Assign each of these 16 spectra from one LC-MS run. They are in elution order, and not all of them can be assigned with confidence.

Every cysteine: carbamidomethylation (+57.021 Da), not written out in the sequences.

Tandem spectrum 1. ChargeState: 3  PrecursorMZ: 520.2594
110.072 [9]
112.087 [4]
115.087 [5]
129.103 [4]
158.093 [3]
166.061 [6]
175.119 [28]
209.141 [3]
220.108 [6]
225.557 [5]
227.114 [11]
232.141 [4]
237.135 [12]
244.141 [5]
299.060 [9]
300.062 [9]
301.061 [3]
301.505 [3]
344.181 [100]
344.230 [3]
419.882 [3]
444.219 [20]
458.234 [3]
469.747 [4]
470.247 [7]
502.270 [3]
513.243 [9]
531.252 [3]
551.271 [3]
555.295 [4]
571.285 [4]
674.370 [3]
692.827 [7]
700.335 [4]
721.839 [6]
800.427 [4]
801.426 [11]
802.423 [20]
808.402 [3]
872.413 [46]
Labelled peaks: y(6)^2 = 344.181, b(8) = 872.413, y(1) = 175.119, y(4) = 444.219, b(13)^2 = 692.827, y(13)-NH3^2 = 721.839, int(SR) = 244.141, imm. R-NH3 = 112.087, y(11)^3 = 419.882, b(4) = 458.234, y(10)^2 = 551.271, y(1)-NH3 = 158.093
Proposed peptide: VSDREGLDSRPGDR (fairly confident)
Elemental formula: C61H103N23O25 | Error: +4.4 ppm | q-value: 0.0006

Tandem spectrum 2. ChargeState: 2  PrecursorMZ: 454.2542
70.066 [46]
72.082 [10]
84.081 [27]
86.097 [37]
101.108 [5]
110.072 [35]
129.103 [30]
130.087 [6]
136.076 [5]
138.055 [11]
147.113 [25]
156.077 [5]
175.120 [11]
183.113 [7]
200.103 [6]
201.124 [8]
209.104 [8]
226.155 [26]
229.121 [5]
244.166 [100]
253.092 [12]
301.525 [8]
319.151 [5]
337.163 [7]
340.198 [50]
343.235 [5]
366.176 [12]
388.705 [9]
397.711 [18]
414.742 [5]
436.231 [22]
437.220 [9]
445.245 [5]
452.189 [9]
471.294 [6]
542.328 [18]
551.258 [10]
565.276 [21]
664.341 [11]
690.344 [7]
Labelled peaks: y(2) = 244.166, y(6)^2 = 340.198, imm. P = 70.066, imm. L/I = 86.097, imm. H = 110.072, y(1)-H2O = 129.103, imm. K-NH3 = 84.081, y(2)-H2O = 226.155, y(1) = 147.113, int(HAQV) = 436.231, b(5) = 565.276, y(5) = 542.328, y(7)^2 = 397.711, int(DH) = 253.092, b(3) = 366.176, b(6) = 664.341, imm. V = 72.082, b(4) = 437.220, int(DHAQ) = 452.189, y(7)-H2O^2 = 388.705, a(2) = 201.124, int(HA) = 209.104, int(HAQ) = 337.163, y(1)-NH3 = 130.087, int(AQ) = 200.103, y(4) = 471.294, precursor-H2O^2 = 445.245, b(2) = 229.121, y(3) = 343.235, imm. K = 101.108
Proposed peptide: LDHAQVPK (confident)
Elemental formula: C40H66N12O12 | Error: +1.7 ppm | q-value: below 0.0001 | Protein's organism: Streptomyces peucetius

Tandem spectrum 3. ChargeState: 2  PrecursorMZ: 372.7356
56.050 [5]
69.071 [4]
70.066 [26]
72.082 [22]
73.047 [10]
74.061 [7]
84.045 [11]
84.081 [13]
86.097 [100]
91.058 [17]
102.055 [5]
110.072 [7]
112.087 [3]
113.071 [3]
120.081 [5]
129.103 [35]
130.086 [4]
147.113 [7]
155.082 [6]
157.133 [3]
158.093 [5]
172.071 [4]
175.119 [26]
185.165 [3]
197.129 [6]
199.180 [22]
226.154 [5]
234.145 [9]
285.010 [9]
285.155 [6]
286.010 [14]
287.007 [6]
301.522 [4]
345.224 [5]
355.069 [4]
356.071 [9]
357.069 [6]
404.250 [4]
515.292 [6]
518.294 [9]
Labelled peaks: imm. L/I = 86.097, y(1)-H2O = 129.103, a(2) = 199.180, imm. K-NH3 = 84.081, y(5) = 518.294, y(2) = 234.145, y(1) = 147.113, int(ING) = 285.155, y(4) = 404.250, y(1)-NH3 = 130.086
Proposed peptide: IINGLSK (fairly confident)
Elemental formula: C33H61N9O10 | Error: +3.4 ppm | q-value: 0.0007 | Protein's organism: Streptomyces peucetius

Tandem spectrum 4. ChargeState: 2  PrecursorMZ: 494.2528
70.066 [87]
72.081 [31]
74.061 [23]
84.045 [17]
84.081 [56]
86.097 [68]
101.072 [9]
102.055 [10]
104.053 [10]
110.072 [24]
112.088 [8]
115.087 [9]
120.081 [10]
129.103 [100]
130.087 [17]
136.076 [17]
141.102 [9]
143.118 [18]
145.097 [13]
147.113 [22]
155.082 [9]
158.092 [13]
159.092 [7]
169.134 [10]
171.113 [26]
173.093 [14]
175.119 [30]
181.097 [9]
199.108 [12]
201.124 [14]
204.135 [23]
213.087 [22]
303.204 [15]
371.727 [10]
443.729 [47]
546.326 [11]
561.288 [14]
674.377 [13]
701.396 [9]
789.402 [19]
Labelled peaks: y(1)-H2O = 129.103, imm. P = 70.066, imm. L/I = 86.097, imm. K-NH3 = 84.081, y(8)^2 = 443.729, imm. V = 72.081, a(2) = 171.113, y(2) = 204.135, a(1) = 74.061, y(1) = 147.113, int(PD) = 213.087, y(7) = 789.402, imm. E-H2O = 84.045, y(1)-NH3 = 130.087, y(3) = 303.204, y(5) = 561.288, y(6) = 674.377, b(2) = 199.108, imm. E = 102.055, b(2)-H2O = 181.097
Proposed peptide: TPDIEEVGK (confident)
Elemental formula: C42H70N10O17 | Error: -1.0 ppm | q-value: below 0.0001 | Protein's organism: Streptomyces peucetius

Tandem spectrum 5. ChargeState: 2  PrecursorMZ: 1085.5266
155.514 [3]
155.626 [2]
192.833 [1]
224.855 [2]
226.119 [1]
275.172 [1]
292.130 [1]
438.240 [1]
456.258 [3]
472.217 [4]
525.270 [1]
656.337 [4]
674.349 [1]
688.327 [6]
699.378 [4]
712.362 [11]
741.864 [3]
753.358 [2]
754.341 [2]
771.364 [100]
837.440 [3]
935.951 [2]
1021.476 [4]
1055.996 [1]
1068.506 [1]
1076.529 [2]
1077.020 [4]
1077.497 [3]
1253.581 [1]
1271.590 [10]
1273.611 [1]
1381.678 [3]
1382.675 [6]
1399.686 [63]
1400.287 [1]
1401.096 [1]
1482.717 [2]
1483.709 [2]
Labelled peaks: b(7) = 771.364, y(11) = 1399.686, int(PRETLD) = 712.362, y(5) = 688.327, int(DRAE) = 472.217, precursor-NH3^2 = 1077.020, b(6) = 656.337, y(11)-H2O = 1381.678, b(13)^2 = 741.864, b(4) = 456.258, y(15)^2 = 935.951, b(7)-NH3 = 754.341, b(13) M+1 = 1483.709, b(13) = 1482.717, b(7)-H2O = 753.358, precursor-H2O^2 = 1076.529, int(YQ) = 292.130, y(4) = 525.270, y(2) = 275.172, y(3) = 438.240
Proposed peptide: ALDRAEDPRETLDYSYQK (fairly confident)
Elemental formula: C93H144N26O34 | Error: +2.2 ppm | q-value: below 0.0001 | Protein's organism: Streptomyces peucetius

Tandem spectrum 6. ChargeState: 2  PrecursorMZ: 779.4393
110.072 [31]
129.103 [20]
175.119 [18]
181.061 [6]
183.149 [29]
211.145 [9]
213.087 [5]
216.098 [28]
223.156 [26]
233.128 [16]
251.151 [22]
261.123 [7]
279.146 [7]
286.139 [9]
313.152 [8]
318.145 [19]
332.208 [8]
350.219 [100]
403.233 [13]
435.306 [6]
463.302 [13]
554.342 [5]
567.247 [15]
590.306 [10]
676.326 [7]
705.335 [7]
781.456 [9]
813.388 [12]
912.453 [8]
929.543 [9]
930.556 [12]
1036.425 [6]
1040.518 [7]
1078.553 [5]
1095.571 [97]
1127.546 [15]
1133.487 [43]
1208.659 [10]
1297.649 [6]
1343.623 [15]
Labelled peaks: b(3) = 350.219, y(10) = 1095.571, imm. H = 110.072, int(IP-CO) = 183.149, int(IH-CO) = 223.156, int(IH) = 251.151, y(1) = 175.119, b(4) = 463.302, y(11) = 1208.659, int(IP) = 211.145, b(3)-H2O = 332.208, a(4) = 435.306, y(5) = 554.342, y(10)-NH3 = 1078.553
Proposed peptide: VIHIPNSGWPGKPR (fairly confident)
Elemental formula: C72H112N22O17 | Error: +4.1 ppm | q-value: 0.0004 | Protein's organism: Streptomyces peucetius

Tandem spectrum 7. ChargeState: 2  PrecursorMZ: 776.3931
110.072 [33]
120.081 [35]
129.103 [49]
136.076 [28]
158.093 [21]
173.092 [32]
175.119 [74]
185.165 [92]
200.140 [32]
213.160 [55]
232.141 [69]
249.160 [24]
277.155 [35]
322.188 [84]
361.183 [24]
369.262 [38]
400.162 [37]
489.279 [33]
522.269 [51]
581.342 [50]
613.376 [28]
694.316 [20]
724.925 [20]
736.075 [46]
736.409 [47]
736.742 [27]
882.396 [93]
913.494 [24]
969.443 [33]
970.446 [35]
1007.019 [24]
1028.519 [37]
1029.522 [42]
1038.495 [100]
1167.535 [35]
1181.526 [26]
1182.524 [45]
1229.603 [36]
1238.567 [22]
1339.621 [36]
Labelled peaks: y(10) = 1038.495, y(8) = 882.396, a(2) = 185.165, y(1) = 175.119, y(2) = 232.141, b(2) = 213.160, y(13) = 1339.621, y(11) = 1167.535, imm. F = 120.081, y(12) = 1238.567, y(1)-NH3 = 158.093, y(6) = 694.316
Proposed peptide: LVTAEGVSTFEADGR (fairly confident)
Elemental formula: C66H106N18O25 | Error: +9.0 ppm | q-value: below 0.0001 | Protein's organism: Streptomyces peucetius

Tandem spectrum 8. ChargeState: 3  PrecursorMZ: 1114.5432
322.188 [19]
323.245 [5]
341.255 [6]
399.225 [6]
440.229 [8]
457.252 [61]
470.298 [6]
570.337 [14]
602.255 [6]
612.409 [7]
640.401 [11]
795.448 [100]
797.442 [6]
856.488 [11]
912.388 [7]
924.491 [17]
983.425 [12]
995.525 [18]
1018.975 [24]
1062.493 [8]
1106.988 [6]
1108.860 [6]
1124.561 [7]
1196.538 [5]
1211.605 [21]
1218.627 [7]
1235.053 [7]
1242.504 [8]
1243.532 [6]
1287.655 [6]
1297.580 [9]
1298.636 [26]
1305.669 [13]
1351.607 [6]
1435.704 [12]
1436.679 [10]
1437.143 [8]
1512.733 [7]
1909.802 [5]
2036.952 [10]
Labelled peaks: y(8) = 795.448, y(4) = 457.252, y(13) = 1298.636, y(20)^2 = 1018.975, y(12) = 1211.605, y(10) = 995.525, y(9) = 924.491, y(5) = 570.337, b(12) = 1305.669, y(14) = 1435.704, b(6) = 640.401, y(20) = 2036.952, y(21)^2 = 1062.493, y(4)-NH3 = 440.229, a(6) = 612.409, b(11) = 1218.627, y(11) = 1124.561, y(24)-NH3^2 = 1235.053, b(3) = 341.255, y(26)^2 = 1351.607, b(4) = 470.298, int(PGFGNE) = 602.255, b(12)-H2O = 1287.655, precursor-NH3^3 = 1108.860, int(IVEG) = 399.225, b(3)-H2O = 323.245
Proposed peptide: KIVEGLTDQSFSPGFGNEHSSEAEPGALPQGR (fairly confident)
Elemental formula: C144H221N41O51 | Error: +3.5 ppm | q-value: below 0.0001

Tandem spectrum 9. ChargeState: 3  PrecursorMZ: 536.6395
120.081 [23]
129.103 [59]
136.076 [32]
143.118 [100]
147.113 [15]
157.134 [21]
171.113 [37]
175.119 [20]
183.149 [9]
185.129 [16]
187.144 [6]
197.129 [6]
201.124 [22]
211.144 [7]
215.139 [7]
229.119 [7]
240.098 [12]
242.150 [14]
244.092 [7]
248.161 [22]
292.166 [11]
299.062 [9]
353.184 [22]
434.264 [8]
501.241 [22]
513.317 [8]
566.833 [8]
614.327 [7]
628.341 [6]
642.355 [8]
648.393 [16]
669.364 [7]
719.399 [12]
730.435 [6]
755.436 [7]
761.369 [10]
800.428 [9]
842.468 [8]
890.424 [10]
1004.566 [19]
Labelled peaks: a(2) = 143.118, y(1)-H2O = 129.103, b(2) = 171.113, imm. Y = 136.076, y(2) = 248.161, int(VT) = 201.124, int(LA-CO) = 157.134, y(9) = 1004.566, y(6) = 648.393, int(LA) = 185.129, y(1) = 147.113, b(3) = 242.150, y(13)^2 = 719.399, int(YK) = 292.166, y(4) = 434.264, y(10)^2 = 566.833, int(LT) = 215.139, int(DQ) = 244.092, int(LT-H2O) = 197.129, int(LT-CO) = 187.144
Proposed peptide: GLAAYKDQILTSVTK (confident)
Elemental formula: C72H122N18O23 | Error: +2.3 ppm | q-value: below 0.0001

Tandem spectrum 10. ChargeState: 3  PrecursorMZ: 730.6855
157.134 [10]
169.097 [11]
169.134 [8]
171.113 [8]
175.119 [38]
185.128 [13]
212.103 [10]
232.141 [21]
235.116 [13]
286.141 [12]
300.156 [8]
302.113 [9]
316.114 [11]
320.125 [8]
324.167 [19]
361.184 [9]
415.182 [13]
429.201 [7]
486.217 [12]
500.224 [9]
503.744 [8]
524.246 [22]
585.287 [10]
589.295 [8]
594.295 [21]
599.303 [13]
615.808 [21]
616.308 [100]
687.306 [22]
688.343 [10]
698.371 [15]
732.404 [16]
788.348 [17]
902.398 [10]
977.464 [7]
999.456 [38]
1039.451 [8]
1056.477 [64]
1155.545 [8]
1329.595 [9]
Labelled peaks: y(9) = 1056.477, y(8) = 999.456, y(1) = 175.119, y(4) = 524.246, y(5) = 687.306, y(2) = 232.141, y(6) = 788.348, b(7) = 698.371, b(6) = 599.303, b(2) = 185.128, int(AEDV) = 415.182, int(DVA) = 286.141, int(AED) = 316.114, y(7) = 902.398, int(PN) = 212.103, a(2) = 157.134, y(12) = 1329.595, y(3) = 361.184, y(8)^2 = 500.224, y(10) = 1155.545, int(VA) = 171.113, y(9)-NH3 = 1039.451, b(4) = 429.201
Proposed peptide: IAEDVAVYSSVGPNTYYEGR (confident)
Elemental formula: C97H144N24O34 | Error: +3.2 ppm | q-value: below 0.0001

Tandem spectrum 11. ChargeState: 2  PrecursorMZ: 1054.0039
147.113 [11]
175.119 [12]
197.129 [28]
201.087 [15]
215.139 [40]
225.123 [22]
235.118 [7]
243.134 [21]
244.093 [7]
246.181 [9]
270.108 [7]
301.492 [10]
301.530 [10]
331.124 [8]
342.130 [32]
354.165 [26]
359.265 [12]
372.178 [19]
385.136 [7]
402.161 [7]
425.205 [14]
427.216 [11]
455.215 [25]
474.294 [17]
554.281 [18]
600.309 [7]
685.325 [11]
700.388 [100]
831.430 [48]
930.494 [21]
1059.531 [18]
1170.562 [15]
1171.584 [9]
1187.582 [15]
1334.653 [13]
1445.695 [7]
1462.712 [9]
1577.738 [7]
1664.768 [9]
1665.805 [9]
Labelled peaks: y(6) = 700.388, y(7) = 831.430, a(2) = 215.139, int(PED) = 342.130, b(3)-H2O = 354.165, int(PEDL) = 455.215, b(2)-H2O = 225.123, y(8) = 930.494, b(2) = 243.134, b(3) = 372.178, y(9) = 1059.531, int(PEDLV) = 554.281, y(4) = 474.294, y(10)-NH3 = 1170.562, int(EA) = 201.087, y(10) = 1187.582, b(4)-H2O = 425.205, y(11) = 1334.653, y(3) = 359.265, y(1) = 147.113, y(2) = 246.181, y(12) = 1462.712, y(14) = 1664.768, int(SDQ) = 331.124, int(DQ) = 244.093, int(ASDQ) = 402.161, y(13) = 1577.738, y(12)-NH3 = 1445.695
Proposed peptide: EIEASDQFQEVMPEDLVK (confident)
Elemental formula: C91H143N21O34S | Error: +5.0 ppm | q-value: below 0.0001 | Protein's organism: Streptomyces peucetius

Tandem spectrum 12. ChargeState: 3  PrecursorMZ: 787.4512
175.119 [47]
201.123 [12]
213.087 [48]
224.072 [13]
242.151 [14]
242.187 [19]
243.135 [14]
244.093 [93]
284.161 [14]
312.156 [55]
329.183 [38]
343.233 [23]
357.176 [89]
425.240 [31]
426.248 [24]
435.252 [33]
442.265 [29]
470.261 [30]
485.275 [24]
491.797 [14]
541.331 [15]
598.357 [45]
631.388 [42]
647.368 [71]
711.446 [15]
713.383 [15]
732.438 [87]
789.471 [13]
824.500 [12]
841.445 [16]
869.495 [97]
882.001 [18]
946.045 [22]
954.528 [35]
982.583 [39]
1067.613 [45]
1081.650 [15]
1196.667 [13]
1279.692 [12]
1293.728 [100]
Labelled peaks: y(11) = 1293.728, y(7) = 869.495, b(3) = 244.093, b(4) = 357.176, y(6) = 732.438, y(11)^2 = 647.368, int(PDV) = 312.156, int(PD) = 213.087, y(1) = 175.119, b(6) = 598.357, b(11) = 1067.613, y(5) = 631.388, y(8) = 982.583, a(4) = 329.183, b(10) = 954.528, y(7)^2 = 435.252, int(LPDV) = 425.240, b(5) = 470.261, a(5) = 442.265, y(7)-H2O^2 = 426.248, y(17)^2 = 946.045, int(LK) = 242.187, y(16)^2 = 882.001, b(9) = 841.445, y(9)^2 = 541.331, y(9) = 1081.650, b(7) = 713.383, int(EL) = 243.135, y(8)^2 = 491.797, int(LQ) = 242.151, y(10) = 1196.667, int(SL) = 201.123, b(13) = 1279.692
Proposed peptide: GGELLKDAGLLPDVLHTSLQKR (confident)
Elemental formula: C104H178N30O32 | Error: +4.0 ppm | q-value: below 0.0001 | Protein's organism: Streptomyces peucetius

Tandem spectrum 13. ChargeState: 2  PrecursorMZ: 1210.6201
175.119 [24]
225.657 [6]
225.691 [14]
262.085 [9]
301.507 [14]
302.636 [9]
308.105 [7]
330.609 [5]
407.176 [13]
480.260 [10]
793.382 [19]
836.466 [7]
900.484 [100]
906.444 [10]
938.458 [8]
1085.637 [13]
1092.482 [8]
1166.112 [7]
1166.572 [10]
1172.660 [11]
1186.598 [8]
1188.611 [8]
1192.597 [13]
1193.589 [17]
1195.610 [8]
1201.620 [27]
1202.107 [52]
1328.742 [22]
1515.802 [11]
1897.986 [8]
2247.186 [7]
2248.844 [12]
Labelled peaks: y(18)^2 = 900.484, precursor-NH3^2 = 1202.107, precursor-H2O^2 = 1201.620, y(1) = 175.119, y(14) = 1328.742, y(11) = 1085.637, b(3) = 407.176, y(12) = 1172.660, y(19)-NH3 = 1897.986, b(9) = 1092.482, b(18)^2 = 938.458, b(2) = 308.105
Proposed peptide: CFVVDERGEGVSPSAITALVASR (fairly confident)
Elemental formula: C103H170N30O35S | Error: +3.8 ppm | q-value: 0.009 | Protein's organism: Streptomyces peucetius

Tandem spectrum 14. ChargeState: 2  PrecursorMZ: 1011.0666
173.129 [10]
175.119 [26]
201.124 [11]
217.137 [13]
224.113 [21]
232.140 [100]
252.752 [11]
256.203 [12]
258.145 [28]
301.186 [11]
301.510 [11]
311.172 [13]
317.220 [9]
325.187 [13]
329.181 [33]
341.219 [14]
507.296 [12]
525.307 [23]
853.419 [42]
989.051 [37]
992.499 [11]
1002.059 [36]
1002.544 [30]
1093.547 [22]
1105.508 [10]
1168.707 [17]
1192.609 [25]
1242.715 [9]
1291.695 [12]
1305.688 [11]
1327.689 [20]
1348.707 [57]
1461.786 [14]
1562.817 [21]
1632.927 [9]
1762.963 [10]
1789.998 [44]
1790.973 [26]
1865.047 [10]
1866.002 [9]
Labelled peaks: y(2) = 232.140, y(12)-NH3 = 1348.707, b(17) = 1789.998, y(7) = 853.419, precursor-H2O^2 = 1002.059, b(4) = 329.181, precursor-NH3^2 = 1002.544, b(3) = 258.145, y(1) = 175.119, y(10)-NH3 = 1192.609, b(6)-H2O = 525.307, y(9)-NH3 = 1093.547, b(12) = 1168.707, y(13)-NH3 = 1461.786, b(4)-H2O = 311.172, b(2) = 201.124, a(4) = 301.186, y(8)-NH3 = 992.499, a(2) = 173.129
Proposed peptide: SLGALTIGVVTRPFTFEGR (fairly confident)
Elemental formula: C92H149N25O26 | Error: +4.0 ppm | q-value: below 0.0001 | Protein's organism: Streptomyces peucetius

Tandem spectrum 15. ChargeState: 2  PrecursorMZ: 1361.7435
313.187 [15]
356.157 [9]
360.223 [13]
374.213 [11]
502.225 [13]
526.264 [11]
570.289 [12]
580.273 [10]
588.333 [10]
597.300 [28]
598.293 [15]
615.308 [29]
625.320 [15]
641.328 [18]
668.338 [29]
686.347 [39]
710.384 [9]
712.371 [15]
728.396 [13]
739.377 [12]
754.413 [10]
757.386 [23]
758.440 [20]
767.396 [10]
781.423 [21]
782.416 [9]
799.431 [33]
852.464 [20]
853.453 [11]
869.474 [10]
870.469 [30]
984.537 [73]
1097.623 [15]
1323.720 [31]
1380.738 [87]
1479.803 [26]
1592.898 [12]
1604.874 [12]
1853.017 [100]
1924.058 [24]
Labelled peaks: y(18) = 1853.017, y(14) = 1380.738, y(10) = 984.537, b(8) = 686.347, b(9) = 799.431, y(13) = 1323.720, b(10) = 870.469, b(7) = 615.308, b(8)-H2O = 668.338, b(7)-H2O = 597.300, y(15) = 1479.803, y(19) = 1924.058, b(9)-H2O = 781.423, y(8) = 758.440, b(10)-H2O = 852.464, int(PEGLLD) = 625.320, int(AQL) = 313.187, y(11) = 1097.623, b(7)-NH3 = 598.293, b(6) = 502.225, y(4) = 360.223, y(16) = 1592.898, b(10)-NH3 = 853.453, y(9)-H2O = 869.474, y(6) = 588.333, b(9)-NH3 = 782.416, b(5)-H2O = 356.157
Proposed peptide: ASGSAQLALAPYLVGPELPEGLLDAAAK (confident)
Elemental formula: C123H200N30O39 | Error: +5.0 ppm | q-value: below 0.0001

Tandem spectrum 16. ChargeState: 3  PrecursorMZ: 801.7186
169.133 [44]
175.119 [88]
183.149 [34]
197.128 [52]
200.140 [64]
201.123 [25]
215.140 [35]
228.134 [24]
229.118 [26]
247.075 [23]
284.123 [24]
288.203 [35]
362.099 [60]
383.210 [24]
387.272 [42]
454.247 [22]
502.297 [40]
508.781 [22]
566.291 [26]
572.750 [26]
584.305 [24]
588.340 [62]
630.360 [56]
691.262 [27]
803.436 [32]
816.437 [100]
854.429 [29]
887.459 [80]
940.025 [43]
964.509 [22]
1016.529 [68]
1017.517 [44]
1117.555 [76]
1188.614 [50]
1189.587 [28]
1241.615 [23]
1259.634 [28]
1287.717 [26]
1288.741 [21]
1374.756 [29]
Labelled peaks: y(6) = 816.437, y(1) = 175.119, y(7) = 887.459, y(9) = 1117.555, y(8) = 1016.529, b(3) = 362.099, y(5) = 630.360, int(PV) = 197.128, y(10) = 1188.614, int(PV-CO) = 169.133, y(3) = 387.272, y(4) = 502.297, y(2) = 288.203, y(11) = 1259.634, b(6) = 691.262, int(DL) = 229.118, int(DL-CO) = 201.123, int(PVW) = 383.210, y(11)-H2O = 1241.615, b(2) = 247.075, int(PVWA) = 454.247
Proposed peptide: MDDLDTPVWAAATEAWQDVLR (tentative) or MDDLDTPVWAAATEAWQDVIR (tentative)
The I/L forms fit the peaks equally well.

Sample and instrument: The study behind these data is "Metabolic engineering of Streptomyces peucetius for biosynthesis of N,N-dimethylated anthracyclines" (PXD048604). Sample: Streptomyces peucetius subsp. caesius. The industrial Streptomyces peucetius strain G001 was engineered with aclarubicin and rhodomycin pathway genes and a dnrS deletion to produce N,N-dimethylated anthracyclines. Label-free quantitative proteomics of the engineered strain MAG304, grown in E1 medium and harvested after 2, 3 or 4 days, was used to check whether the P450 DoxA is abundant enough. The digesting enzyme was trypsin. Note that the data were acquired on Q Exactive HF with HCD fragmentation.